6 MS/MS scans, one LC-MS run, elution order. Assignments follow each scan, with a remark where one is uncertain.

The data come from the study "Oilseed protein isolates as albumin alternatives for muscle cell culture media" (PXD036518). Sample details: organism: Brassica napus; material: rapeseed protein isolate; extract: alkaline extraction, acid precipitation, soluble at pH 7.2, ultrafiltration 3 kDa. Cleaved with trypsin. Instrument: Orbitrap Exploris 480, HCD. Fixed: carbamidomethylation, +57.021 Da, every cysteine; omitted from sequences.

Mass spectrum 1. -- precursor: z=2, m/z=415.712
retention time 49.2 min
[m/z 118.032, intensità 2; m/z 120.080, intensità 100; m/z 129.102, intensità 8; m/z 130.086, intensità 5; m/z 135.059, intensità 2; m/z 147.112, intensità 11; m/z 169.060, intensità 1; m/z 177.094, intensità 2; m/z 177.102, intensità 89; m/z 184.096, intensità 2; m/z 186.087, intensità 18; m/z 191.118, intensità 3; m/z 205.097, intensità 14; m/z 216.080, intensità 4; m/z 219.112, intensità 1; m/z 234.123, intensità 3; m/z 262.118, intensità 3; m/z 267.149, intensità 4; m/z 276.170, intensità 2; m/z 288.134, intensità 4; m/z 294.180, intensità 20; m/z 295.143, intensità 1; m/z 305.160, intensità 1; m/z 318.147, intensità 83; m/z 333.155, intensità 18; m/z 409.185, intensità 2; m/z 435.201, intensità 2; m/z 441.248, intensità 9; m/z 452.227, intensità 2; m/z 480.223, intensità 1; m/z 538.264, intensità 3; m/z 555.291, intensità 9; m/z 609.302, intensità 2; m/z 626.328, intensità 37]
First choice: GFANFFK - 0.99
Modifications: none
Elemental formula: C42H55N9O9
Monoisotopic mass: 829.4123 Da
Matched intensity: 78%
Backbone bonds with an ion: 5 of 6
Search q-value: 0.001
Peak annotations: [(120.080, "F immonium"), (129.102, "y1-H2O"), (130.086, "y1-NH3"), (147.112, "y1"), (177.102, "a2"), (186.087, "int(AN)"), (191.118, "int(FA-CO)"), (205.097, "b2"), (219.112, "int(FA)"), (234.123, "int(NF-CO)"), (262.118, "int(NF)"), (267.149, "int(FF-CO)"), (276.170, "y2-H2O"), (294.180, "y2"), (295.143, "int(FF)"), (333.155, "int(FAN)"), (409.185, "int(NFF)"), (441.248, "y3"), (480.223, "int(FANF)"), (538.264, "y4-NH3"), (555.291, "y4"), (609.302, "y5-NH3"), (626.328, "y5")]

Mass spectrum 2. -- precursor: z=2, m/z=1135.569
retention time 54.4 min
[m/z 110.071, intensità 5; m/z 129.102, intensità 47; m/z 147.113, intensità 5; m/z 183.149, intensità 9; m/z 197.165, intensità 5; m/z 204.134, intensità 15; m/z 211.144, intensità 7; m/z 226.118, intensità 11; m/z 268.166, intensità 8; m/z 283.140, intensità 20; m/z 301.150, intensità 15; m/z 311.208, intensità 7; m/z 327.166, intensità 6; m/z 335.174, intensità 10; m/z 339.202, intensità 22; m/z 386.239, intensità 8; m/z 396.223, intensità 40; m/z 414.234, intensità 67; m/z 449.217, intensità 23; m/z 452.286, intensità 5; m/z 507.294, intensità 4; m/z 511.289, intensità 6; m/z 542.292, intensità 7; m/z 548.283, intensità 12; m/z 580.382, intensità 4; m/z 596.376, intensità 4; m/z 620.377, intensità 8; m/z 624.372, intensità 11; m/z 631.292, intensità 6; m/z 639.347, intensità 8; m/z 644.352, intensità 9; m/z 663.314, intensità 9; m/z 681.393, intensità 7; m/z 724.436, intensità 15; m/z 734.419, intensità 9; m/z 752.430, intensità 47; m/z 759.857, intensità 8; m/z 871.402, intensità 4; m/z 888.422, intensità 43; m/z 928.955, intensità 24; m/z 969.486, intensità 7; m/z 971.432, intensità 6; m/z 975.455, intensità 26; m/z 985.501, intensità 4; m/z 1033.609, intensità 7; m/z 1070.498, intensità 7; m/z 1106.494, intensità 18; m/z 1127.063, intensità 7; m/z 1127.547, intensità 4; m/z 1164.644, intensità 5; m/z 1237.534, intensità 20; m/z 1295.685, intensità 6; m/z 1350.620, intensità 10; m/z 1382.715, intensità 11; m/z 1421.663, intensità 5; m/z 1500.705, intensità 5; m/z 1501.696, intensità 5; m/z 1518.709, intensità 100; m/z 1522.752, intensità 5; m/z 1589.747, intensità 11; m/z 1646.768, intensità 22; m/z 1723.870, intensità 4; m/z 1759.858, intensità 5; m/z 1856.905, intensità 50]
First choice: GDKLPLGAPALMMSPQDVNMGK - 0.99
Modifications: none
Elemental formula: C97H164N26O30S3
Monoisotopic mass: 2269.1269 Da
Matched intensity: 90%
Backbone bonds with an ion: 18 of 21
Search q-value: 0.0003
Peak annotations: [(129.102, "y1-H2O"), (147.113, "y1"), (183.149, "int(LP-CO)"), (204.134, "y2"), (211.144, "int(LP)"), (226.118, "int(PQ)"), (268.166, "int(PLG)"), (283.140, "b3-H2O"), (301.150, "b3"), (335.174, "y3"), (339.202, "int(PLGA)"), (386.239, "a4"), (396.223, "b4-H2O"), (414.234, "b4"), (449.217, "y4"), (507.294, "int(PLGAPA)"), (511.289, "b5"), (548.283, "y5"), (596.376, "a6"), (624.372, "b6"), (631.292, "int(PALMMS)"), (639.347, "b13-H2O^2"), (663.314, "y6"), (681.393, "b7"), (724.436, "a8"), (734.419, "b8-H2O"), (752.430, "b8"), (759.857, "y14^2"), (871.402, "y8-NH3"), (888.422, "y8"), (928.955, "y18^2"), (975.455, "y9"), (985.501, "y19^2"), (1033.609, "b11"), (1106.494, "y10"), (1127.063, "parent-NH3^2"), (1164.644, "b12"), (1237.534, "y11"), (1295.685, "b13"), (1350.620, "y12"), (1382.715, "b14"), (1421.663, "y13"), (1500.705, "y14-H2O"), (1501.696, "y14-NH3"), (1518.709, "y14"), (1589.747, "y15"), (1646.768, "y16"), (1759.858, "y17"), (1856.905, "y18")]

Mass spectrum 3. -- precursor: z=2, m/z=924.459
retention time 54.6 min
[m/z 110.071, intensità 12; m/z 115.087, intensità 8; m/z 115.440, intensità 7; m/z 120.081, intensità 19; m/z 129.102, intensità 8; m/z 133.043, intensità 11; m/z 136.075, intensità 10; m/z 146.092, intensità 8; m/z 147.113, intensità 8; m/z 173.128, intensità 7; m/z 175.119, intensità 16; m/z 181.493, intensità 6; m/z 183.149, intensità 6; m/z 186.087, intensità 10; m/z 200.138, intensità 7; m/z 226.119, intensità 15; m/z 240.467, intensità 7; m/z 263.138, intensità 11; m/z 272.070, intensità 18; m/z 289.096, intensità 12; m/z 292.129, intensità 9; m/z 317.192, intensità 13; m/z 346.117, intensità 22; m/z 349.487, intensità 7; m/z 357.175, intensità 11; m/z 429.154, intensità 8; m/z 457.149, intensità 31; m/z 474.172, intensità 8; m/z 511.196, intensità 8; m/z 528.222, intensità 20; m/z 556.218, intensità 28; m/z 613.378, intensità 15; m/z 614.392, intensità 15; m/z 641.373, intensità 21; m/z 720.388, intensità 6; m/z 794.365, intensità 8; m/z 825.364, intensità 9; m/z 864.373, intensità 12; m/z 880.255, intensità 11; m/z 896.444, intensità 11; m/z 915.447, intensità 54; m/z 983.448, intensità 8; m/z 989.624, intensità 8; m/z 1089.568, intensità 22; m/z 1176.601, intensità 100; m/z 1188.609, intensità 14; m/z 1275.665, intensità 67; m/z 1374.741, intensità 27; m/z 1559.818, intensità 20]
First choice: QCGQVVSCSDILALAAR - 0.99
Modifications: only the fixed ones
Elemental formula: C75H130N24O26S2
Monoisotopic mass: 1846.9030 Da
Matched intensity: 59%
Backbone bonds with an ion: 9 of 16
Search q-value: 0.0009
Peak annotations: [(133.043, "C(cam) immonium"), (175.119, "y1"), (186.087, "int(GQ)"), (272.070, "b2-NH3"), (289.096, "b2"), (317.192, "y3"), (346.117, "b3"), (457.149, "b4-NH3"), (474.172, "b4"), (556.218, "b5-NH3"), (614.392, "y6"), (915.447, "parent-H2O^2"), (1089.568, "y10"), (1176.601, "y11"), (1275.665, "y12"), (1374.741, "y13"), (1559.818, "y15")]

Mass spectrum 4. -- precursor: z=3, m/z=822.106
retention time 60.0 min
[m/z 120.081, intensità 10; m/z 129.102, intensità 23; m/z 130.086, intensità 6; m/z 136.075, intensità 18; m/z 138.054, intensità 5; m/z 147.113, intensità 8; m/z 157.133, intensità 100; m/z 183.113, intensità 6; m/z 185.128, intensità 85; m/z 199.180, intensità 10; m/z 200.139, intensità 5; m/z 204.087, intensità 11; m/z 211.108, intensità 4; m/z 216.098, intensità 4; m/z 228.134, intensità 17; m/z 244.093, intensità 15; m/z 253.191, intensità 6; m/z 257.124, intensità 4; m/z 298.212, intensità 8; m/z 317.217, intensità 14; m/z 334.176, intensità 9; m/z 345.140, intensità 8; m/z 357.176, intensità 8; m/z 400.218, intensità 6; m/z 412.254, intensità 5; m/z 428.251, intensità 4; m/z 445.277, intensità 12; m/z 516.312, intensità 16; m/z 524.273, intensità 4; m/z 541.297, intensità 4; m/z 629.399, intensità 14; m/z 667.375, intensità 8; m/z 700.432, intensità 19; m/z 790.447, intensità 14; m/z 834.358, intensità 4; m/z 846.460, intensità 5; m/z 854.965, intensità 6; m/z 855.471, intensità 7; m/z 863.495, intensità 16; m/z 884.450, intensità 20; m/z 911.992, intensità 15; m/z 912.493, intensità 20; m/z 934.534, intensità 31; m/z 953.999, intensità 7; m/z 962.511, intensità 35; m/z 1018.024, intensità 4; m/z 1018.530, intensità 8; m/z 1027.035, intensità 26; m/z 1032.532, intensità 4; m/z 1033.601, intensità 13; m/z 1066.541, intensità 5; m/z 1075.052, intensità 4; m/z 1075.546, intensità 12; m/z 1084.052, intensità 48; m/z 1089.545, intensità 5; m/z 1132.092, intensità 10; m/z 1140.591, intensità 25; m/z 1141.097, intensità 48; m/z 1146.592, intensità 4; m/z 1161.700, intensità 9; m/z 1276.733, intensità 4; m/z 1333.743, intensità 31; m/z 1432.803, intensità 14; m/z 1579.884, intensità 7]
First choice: ALLNETNEFVGDKVAYALAQGLK - 0.99
Modifications: none
Elemental formula: C111H178N28O35
Monoisotopic mass: 2463.3009 Da
Matched intensity: 91%
Backbone bonds with an ion: 20 of 22
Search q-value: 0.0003
Peak annotations: [(120.081, "F immonium"), (129.102, "y1-H2O"), (130.086, "y1-NH3"), (136.075, "Y immonium"), (147.113, "y1"), (157.133, "a2"), (185.128, "b2"), (200.139, "int(LN-CO)"), (216.098, "int(TN)"), (228.134, "int(LN)"), (244.093, "int(NE)"), (257.124, "int(AQG)"), (298.212, "b3"), (317.217, "y3"), (334.176, "int(VAY)"), (345.140, "int(NET)"), (357.176, "int(LNE)"), (400.218, "int(VGDK)"), (412.254, "b4"), (428.251, "y4-NH3"), (445.277, "y4"), (516.312, "y5"), (524.273, "b5-NH3"), (541.297, "b5"), (629.399, "y6"), (667.375, "y13^2"), (700.432, "y7"), (790.447, "y15^2"), (854.965, "y16^2"), (855.471, "y16^2+i"), (863.495, "y8"), (911.992, "y17^2"), (912.493, "y17^2+i"), (934.534, "y9"), (953.999, "y18-NH3^2"), (962.511, "y18^2"), (1018.024, "y19-H2O^2"), (1018.530, "y19-H2O^2+i"), (1027.035, "y19^2"), (1033.601, "y10"), (1075.052, "y20-H2O^2"), (1075.546, "y20-NH3^2"), (1084.052, "y20^2"), (1132.092, "y21-NH3^2"), (1140.591, "y21^2"), (1141.097, "y21^2+i"), (1161.700, "y11"), (1276.733, "y12"), (1333.743, "y13"), (1432.803, "y14"), (1579.884, "y15")]

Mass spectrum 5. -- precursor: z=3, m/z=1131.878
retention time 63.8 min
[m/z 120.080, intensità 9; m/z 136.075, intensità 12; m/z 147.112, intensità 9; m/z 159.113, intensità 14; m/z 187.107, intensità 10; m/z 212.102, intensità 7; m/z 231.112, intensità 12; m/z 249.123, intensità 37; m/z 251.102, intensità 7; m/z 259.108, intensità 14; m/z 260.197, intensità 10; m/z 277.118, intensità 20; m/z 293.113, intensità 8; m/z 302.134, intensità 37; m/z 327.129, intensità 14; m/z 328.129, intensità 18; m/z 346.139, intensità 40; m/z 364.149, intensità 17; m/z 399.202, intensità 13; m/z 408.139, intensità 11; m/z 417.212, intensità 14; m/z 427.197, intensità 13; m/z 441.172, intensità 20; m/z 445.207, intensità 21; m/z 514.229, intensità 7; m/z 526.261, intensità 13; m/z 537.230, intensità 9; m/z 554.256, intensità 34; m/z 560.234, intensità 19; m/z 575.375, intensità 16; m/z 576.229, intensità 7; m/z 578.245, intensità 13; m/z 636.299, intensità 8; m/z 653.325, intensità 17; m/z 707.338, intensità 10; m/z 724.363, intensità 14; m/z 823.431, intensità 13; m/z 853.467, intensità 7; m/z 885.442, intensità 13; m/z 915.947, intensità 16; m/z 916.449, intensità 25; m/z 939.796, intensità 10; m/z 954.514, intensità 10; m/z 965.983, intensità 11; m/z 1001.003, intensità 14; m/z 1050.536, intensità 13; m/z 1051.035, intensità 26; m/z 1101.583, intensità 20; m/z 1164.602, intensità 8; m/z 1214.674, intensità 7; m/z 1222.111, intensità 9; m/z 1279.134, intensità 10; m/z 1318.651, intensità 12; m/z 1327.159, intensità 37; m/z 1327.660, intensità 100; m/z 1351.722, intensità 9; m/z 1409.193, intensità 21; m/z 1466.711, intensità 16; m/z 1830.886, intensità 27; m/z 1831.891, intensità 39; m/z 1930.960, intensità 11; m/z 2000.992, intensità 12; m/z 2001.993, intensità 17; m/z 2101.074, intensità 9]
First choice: EFSVDYPNDNIVAVGGSYDHIFTYDTTLIK - 0.99
Modifications: none
Elemental formula: C155H225N35O51
Monoisotopic mass: 3392.6089 Da
Matched intensity: 70%
Backbone bonds with an ion: 15 of 29
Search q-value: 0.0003
Peak annotations: [(120.080, "F immonium"), (136.075, "Y immonium"), (147.112, "y1"), (249.123, "a2"), (259.108, "b2-H2O"), (260.197, "y2"), (277.118, "b2"), (302.134, "int(SVD)"), (327.129, "int(PND)"), (346.139, "b3-H2O"), (364.149, "b3"), (441.172, "int(PNDN)"), (445.207, "b4-H2O"), (554.256, "int(PNDNI)"), (560.234, "b5-H2O"), (575.375, "y5"), (578.245, "b5"), (653.325, "int(PNDNIV)"), (853.467, "y7"), (915.947, "y16^2"), (916.449, "y16^2+i"), (954.514, "y8"), (1001.003, "y18^2"), (1050.536, "y19^2"), (1051.035, "y19^2+i"), (1101.583, "y9"), (1214.674, "y10"), (1318.651, "y24-NH3^2"), (1327.159, "y24^2"), (1327.660, "y24^2+i"), (1351.722, "y11"), (1830.886, "y16"), (1831.891, "y16+i"), (2000.992, "y18"), (2001.993, "y18+i")]

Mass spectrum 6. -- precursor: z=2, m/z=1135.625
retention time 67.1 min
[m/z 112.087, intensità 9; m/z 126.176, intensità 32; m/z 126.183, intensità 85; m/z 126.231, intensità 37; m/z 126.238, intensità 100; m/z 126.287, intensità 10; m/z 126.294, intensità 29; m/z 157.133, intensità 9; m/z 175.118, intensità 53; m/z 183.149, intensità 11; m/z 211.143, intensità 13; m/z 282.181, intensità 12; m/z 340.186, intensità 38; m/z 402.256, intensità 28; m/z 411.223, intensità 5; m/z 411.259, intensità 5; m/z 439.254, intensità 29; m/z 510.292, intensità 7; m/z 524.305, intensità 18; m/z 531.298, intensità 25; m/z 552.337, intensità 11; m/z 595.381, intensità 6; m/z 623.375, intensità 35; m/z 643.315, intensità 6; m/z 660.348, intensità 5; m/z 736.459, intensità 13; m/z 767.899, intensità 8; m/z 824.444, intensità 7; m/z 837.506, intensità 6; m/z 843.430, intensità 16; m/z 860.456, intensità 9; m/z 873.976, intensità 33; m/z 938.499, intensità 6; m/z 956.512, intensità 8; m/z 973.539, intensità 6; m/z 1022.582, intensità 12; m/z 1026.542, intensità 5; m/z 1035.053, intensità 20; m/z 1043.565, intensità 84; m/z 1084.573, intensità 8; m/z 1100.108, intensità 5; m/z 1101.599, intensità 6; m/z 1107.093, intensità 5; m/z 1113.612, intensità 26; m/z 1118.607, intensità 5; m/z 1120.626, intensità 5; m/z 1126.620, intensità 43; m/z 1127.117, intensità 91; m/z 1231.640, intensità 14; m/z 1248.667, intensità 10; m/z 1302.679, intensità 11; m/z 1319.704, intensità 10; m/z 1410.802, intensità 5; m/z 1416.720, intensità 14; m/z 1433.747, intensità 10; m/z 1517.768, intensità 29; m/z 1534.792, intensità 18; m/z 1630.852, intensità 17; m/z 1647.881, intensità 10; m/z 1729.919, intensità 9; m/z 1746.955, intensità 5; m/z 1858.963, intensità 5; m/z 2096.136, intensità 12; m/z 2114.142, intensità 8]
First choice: ALPLEVITNAFQISLEEARR - 0.50; ALPLEVLTNAFQISLEEARR - 0.50
Peak annotations (first sequence): [(112.087, "R-NH3 immonium"), (157.133, "a2"), (175.118, "y1"), (183.149, "int(LP-CO)"), (211.143, "int(LP)"), (282.181, "b3"), (340.186, "int(PLE)"), (402.256, "y3"), (439.254, "int(PLEV)"), (524.305, "b5"), (531.298, "y4"), (552.337, "int(PLEVI)"), (595.381, "a6"), (623.375, "b6"), (643.315, "y5-NH3"), (736.459, "b7"), (767.899, "y13^2"), (824.444, "y14^2"), (837.506, "b8"), (843.430, "y7-NH3"), (860.456, "y7"), (873.976, "y15^2"), (938.499, "y16^2"), (956.512, "y8-NH3"), (973.539, "y8"), (1022.582, "b10"), (1035.053, "y18-NH3^2"), (1043.565, "y18^2"), (1084.573, "y9-NH3"), (1100.108, "y19^2"), (1101.599, "y9"), (1126.620, "parent-H2O^2"), (1127.117, "parent-NH3^2"), (1231.640, "y10-NH3"), (1248.667, "y10"), (1302.679, "y11-NH3"), (1319.704, "y11"), (1410.802, "b13"), (1416.720, "y12-NH3"), (1433.747, "y12"), (1517.768, "y13-NH3"), (1534.792, "y13"), (1630.852, "y14-NH3"), (1647.881, "y14"), (1729.919, "y15-NH3"), (1746.955, "y15"), (1858.963, "y16-NH3"), (2096.136, "b19")]